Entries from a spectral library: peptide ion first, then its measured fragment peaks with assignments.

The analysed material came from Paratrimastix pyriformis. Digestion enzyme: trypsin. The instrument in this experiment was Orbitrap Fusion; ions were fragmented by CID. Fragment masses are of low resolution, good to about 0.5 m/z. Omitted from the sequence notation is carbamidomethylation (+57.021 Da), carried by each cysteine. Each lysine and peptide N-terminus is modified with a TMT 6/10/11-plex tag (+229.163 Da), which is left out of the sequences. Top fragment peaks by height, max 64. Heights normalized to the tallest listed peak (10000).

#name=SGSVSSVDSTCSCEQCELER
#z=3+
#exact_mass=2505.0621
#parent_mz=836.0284
- 304.3  2883 y_2
- 408.6  2742
- 417.3  4338 y_3
- 418.2  1604 y_3 13C
- 518.4  1030 b_9++
- 546.3  3660 y_4
- 551.0  2247
- 560.1  10000 b_10-H2O++
- 561.2  1103
- 562.3  1581 y_8++
- 568.9  1048 b_10++
- 594.3  1486
- 596.8  1057
- 605.7  2354 y_9++
- 606.5  1257
- 640.1  2634 b_11-H2O++
- 647.1  4155
- 648.3  1404
- 686.3  2318
- 706.3  7480 y_5
- 707.3  2830 y_5 13C
- 716.3  1633 b_6-H2O
- 734.3  3435 b_6
- 735.4  1735 b_6 13C
- 736.7  1741 y_11++
- 762.2  1459
- 780.1  3481 y_12++
- 787.7  1049
- 793.9  1581
- 800.0  4055
- 804.3  1893
- 805.5  1589
- 815.3  3845
- 816.3  4219
- 817.4  2371
- 818.4  2720
- 819.5  2198
- 824.4  9990
- 892.6  1150
- 948.5  4570 b_8
- 949.6  3147 b_8 13C
- 963.5  2891 y_7
- 964.7  2076
- 981.3  4915 b_16++
- 1035.5  1971 b_9
- 1036.8  3667
- 1045.8  3325 b_17++
- 1093.3  1299
- 1102.4  3552 b_18++
- 1123.5  2279 y_8
- 1124.4  1342 y_8 13C
- 1136.6  3423 b_10
- 1137.8  2603 b_10 13C
- 1158.1  1594
- 1167.3  5347
- 1177.1  1064
- 1210.6  3035 y_9
- 1211.5  2517 y_9 13C
- 1296.6  2079 b_11
- 1297.7  2120 b_11 13C
- 1370.6  1921 y_10
- 1371.6  1875 y_10 13C
- 1383.7  1172 b_12
- 1673.7  1019 y_13
ID confidence: high, 99%